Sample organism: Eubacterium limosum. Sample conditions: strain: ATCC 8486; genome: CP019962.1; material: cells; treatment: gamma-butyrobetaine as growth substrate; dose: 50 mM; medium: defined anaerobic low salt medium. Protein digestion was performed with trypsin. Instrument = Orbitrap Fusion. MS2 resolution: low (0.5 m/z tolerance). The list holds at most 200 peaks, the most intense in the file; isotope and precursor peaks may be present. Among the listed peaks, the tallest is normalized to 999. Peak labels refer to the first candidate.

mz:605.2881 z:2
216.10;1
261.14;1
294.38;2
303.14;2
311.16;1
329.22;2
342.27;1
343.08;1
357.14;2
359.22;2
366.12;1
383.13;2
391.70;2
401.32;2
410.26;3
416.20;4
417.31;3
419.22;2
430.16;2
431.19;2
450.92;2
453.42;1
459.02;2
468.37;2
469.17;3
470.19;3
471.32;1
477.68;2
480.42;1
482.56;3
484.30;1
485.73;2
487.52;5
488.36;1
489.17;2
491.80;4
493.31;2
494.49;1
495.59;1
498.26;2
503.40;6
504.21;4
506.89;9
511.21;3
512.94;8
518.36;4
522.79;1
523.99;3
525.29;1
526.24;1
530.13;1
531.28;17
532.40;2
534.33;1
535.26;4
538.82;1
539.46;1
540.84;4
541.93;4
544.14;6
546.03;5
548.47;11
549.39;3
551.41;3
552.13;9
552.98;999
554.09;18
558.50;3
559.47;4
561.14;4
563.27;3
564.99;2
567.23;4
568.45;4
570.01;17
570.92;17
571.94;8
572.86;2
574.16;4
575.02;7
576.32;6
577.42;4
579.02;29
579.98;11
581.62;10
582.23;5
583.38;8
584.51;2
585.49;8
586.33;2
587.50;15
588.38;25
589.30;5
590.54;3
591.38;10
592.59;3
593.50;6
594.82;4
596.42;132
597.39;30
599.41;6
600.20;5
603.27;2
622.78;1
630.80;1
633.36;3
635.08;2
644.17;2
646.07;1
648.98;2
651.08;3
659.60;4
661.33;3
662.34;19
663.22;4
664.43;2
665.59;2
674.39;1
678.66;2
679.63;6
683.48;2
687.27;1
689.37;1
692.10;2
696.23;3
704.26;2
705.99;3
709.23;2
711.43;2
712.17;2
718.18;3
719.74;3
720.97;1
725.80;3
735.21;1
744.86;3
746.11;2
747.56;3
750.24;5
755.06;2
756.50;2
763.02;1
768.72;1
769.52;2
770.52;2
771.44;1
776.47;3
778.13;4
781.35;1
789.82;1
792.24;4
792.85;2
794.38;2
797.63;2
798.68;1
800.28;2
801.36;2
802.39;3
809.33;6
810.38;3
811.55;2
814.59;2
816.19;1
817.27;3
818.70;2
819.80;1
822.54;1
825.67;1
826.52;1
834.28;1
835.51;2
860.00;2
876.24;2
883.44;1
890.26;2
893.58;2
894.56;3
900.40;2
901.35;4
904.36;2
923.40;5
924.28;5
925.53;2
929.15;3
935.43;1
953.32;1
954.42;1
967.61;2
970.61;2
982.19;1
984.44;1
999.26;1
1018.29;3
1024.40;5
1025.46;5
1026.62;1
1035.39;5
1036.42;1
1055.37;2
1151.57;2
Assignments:
596.42,parent-H2O^2+
Best match: ANTNFMDLQR
Certainty: fairly confident
Not ruled out: none
Calculated monoisotopic mass: 1208.5608 Da
Precursor mass error: +0.7 ppm
Matched intensity: 7%
Backbone bonds with an ion: 0 of 9
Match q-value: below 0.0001
Precursor neutral mass: 1208.562 Da
Stretches of unproven order: A1-R10